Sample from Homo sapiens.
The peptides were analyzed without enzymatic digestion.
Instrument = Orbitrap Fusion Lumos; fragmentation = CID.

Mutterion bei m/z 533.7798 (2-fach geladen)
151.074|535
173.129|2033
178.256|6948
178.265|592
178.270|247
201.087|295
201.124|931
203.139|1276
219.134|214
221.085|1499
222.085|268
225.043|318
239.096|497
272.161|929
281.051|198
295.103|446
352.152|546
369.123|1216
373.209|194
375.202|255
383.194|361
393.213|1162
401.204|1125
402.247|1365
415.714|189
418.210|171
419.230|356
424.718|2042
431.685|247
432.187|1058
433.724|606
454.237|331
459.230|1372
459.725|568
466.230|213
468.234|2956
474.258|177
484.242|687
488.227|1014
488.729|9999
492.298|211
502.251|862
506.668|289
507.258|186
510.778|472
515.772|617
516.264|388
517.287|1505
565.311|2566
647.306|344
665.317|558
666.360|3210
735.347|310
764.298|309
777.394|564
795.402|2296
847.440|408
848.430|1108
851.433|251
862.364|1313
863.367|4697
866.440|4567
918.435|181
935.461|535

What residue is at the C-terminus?
Leucine or isoleucine (L/I).

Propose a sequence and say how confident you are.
{"SLAETYNRL": 0.99}

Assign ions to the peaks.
[(402.247, "y3"), (565.311, "y4"), (666.360, "y5"), (795.402, "y6"), (866.440, "y7"), (433.724, "y7++"), (201.124, "b2"), (272.161, "b3"), (401.204, "b4"), (502.251, "b5"), (665.317, "b6"), (935.461, "b8"), (468.234, "b8++"), (777.394, "y6-H2O"), (848.430, "y7-H2O"), (424.718, "y7-H2O++"), (383.194, "b4-H2O"), (484.242, "b5-H2O"), (647.306, "b6-H2O"), (918.435, "b8-NH3"), (459.230, "b8-H2O++"), (459.725, "b8-NH3++"), (173.129, "a2"), (373.209, "a4"), (474.258, "a5"), (201.087, "internal AE")]

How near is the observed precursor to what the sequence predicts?
Against the calculated m/z of 533.7800, the error is -0.4 ppm.

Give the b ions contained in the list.
b2, b3, b4, b5, b6 and b8.

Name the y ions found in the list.
y3, y4, y5, y6 and y7.